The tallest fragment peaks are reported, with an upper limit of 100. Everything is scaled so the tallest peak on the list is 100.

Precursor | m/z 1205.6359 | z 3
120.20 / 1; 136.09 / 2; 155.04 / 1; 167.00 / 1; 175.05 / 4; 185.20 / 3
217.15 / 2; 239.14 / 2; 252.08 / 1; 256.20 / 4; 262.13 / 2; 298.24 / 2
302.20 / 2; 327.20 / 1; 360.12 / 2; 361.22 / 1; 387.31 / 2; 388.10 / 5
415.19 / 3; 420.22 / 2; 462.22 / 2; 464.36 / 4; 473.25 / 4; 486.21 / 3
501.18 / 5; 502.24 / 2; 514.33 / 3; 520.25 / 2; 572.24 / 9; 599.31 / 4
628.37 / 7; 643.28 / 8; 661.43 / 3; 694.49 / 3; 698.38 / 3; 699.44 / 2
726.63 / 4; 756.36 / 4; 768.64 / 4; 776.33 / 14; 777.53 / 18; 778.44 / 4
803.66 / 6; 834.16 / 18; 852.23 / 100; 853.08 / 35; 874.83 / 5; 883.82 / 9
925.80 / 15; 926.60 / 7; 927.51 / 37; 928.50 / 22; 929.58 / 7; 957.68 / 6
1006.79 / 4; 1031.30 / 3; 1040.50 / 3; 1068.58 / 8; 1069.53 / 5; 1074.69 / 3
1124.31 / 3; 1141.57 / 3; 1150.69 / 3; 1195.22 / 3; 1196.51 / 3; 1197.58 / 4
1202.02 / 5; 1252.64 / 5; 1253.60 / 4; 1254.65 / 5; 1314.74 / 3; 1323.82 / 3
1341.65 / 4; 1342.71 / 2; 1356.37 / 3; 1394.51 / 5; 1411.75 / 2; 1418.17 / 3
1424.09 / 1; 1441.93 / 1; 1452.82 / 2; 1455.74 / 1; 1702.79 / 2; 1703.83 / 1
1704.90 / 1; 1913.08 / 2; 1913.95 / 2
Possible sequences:
* VRPVLEGESTPSPGFLVFPPGPAGPSDPPTGLSLSR (90%)
Modifications: none; Chemical formula: C164H256N42O50; Calculated monoisotopic mass: 3613.8780 Da; Mass error: +2.2 ppm; Intensity explained: 51%; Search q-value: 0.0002; Taxon: Mus musculus; Residues whose order the peaks leave open: V1-R2, P3-E6, G7-T10, P11-S12, P13-F15, P19-G24, P25-D27, P28-L32, S33-S35
Labelled peaks: 852.23 is y18 2+ | 927.51 is y9 | 928.50 is y9 iso1 | 834.16 is b16 2+ | 777.53 is b15 2+ | 925.80 is y19 2+ | 883.82 is b17 2+ | 1068.58 is b10 | 1069.53 is b10 iso1 | 1252.64 is b12 | 464.36 is y9 2+ | 175.05 is y1 | 1253.60 is b12 iso1 | 256.20 is b2 | 1195.22 is b24 2+ | 694.49 is b6 | 239.14 is b2-NH3 | 462.22 is y4 | 1913.95 is b18 iso1 | 1702.79 is y18 | 1913.08 is b18 | 1703.83 is y18 iso1

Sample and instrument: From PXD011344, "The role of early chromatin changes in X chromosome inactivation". The sample is from Mus musculus. The sample: strain: TX1072 female embryonic stem cell line or derived clone; material: embryonic stem cell nuclear extract; extract: anti-FLAG immunoprecipitation, on-bead digest. Proteins were subjected to digestion with trypsin. Instrument: Orbitrap Fusion, HCD. Fragment masses are of low resolution, good to about 0.5 m/z.